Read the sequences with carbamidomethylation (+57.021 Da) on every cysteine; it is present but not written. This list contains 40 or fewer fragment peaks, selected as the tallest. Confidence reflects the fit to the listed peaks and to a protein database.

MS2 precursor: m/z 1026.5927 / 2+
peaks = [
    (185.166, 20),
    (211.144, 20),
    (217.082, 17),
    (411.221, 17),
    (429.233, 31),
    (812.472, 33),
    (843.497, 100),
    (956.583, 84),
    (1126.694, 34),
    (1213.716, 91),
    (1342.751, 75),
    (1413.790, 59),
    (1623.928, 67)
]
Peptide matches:
1. VLDTPLAESGIIGTAVGLAVR (prob. 90%)
Modifications: none
Chemical formula: C91H158N24O29
Monoisotopic mass: 2051.1627 Da
Precursor error: +4.0 ppm
Explained intensity: 97%
Bonds covered: 7 of 20
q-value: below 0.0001
Organism: Amycolatopsis mediterranei
Neutral mass: 2051.171 Da
Stretches of unproven order: V1-T4, P5-L6, G10-I11, G13-R21
Peaks accounted for: a2 (185.166), int(PL) (211.144), b4-H2O (411.221), b4 (429.233), y17 2+ (812.472), y9 (843.497), y10 (956.583), y12 (1126.694), y13 (1213.716), y14 (1342.751), y15 (1413.790), y17 (1623.928)

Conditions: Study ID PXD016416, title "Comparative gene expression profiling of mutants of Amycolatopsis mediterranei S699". Sample: Amycolatopsis mediterranei S699. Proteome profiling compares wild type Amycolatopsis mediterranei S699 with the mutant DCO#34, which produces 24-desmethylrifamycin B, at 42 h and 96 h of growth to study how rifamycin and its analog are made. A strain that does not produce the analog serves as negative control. Sample details: material: cells. Digestion enzyme: trypsin. Spectra were acquired on Q Exactive.